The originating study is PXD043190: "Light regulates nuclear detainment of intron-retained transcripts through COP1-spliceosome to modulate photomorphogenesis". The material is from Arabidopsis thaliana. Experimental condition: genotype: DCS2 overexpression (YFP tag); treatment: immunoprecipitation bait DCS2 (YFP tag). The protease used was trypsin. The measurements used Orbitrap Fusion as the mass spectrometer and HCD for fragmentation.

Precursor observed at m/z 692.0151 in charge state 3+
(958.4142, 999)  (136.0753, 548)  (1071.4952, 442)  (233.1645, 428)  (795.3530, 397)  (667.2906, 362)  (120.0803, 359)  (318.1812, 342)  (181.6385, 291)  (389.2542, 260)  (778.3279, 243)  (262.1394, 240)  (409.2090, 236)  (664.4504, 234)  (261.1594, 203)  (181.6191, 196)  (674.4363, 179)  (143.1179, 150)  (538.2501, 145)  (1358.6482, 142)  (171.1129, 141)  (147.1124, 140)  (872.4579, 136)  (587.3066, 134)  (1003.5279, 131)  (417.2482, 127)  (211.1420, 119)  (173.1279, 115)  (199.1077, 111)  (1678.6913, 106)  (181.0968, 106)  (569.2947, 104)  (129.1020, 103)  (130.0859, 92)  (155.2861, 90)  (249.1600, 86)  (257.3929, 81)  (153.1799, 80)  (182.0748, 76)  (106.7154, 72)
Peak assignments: 120.0803 = immonium F | 129.1020 = y1-H2O | 130.0859 = y1-NH3 | 136.0753 = immonium Y | 143.1179 = internal LG-CO | 147.1124 = y1 | 171.1129 = internal LG | 181.0968 = internal PT-H2O | 199.1077 = internal PT | 233.1645 = a2 | 261.1594 = b2 | 262.1394 = y2 | 318.1812 = b3 | 389.2542 = a4 | 409.2090 = y3 | 417.2482 = b4 | 538.2501 = y4 | 587.3066 = internal PTTSSL | 667.2906 = y5 | 778.3279 = y6-NH3 | 795.3530 = y6 | 872.4579 = b9-H2O | 958.4142 = y7 | 1071.4952 = y8 | 1358.6482 = y11
Rank 1: FLGVPTTSSLLYQEEFDK
Conf.: 99%
Molecular formula: C96H144N20O31
Calculated monoisotopic mass: 2073.0306 Da
Error: -3.5 ppm
Explained intensity: 77%
Bonds covered: 12 of 17
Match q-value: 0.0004
Termini: one end was not made by the enzyme
Order taken from the database: F1-L2, P5-T7, S8-L10